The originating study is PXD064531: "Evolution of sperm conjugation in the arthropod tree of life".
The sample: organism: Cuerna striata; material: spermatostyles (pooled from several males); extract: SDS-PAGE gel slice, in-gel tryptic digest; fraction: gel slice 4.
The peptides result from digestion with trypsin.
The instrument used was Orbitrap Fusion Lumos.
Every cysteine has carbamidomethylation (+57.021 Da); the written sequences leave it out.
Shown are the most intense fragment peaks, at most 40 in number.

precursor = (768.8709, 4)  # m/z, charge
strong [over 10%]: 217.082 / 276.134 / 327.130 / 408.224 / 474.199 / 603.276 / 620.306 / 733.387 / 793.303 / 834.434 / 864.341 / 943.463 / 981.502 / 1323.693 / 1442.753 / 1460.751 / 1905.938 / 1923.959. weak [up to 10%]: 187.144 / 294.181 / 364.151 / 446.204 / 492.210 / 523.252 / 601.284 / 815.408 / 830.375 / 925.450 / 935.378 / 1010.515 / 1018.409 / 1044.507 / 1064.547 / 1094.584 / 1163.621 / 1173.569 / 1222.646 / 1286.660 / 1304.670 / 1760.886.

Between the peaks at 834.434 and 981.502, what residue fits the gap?
That is a gap of 147.068, so it matches phenylalanine (F) (residue mass 147.068).

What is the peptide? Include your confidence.
TDFQEGDAATLYNSVHTQIFTLPDNFK
Confidence in the match: 99%

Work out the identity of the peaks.
- b2+, 217.082
- int(FQ), 276.134
- y2+, 294.181
- int(PDN), 327.130
- b3+, 364.151
- y3+, 408.224
- b4-H2O+, 474.199
- b4+, 492.210
- y4+, 523.252
- y5-NH3+, 603.276
- y5+, 620.306
- y6+, 733.387
- b7+, 793.303
- y7+, 834.434
- b8+, 864.341
- b9+, 935.378
- y8+, 981.502
- y17-NH3++, 1010.515
- b10-H2O+, 1018.409
- y9+, 1094.584
- y10+, 1222.646
- y11+, 1323.693
- y12-H2O+, 1442.753
- y12+, 1460.751
- y15+, 1760.886
- y16-H2O+, 1905.938
- y16+, 1923.959

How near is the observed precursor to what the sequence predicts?
The expected m/z is 768.8701, making the error +1.1 ppm.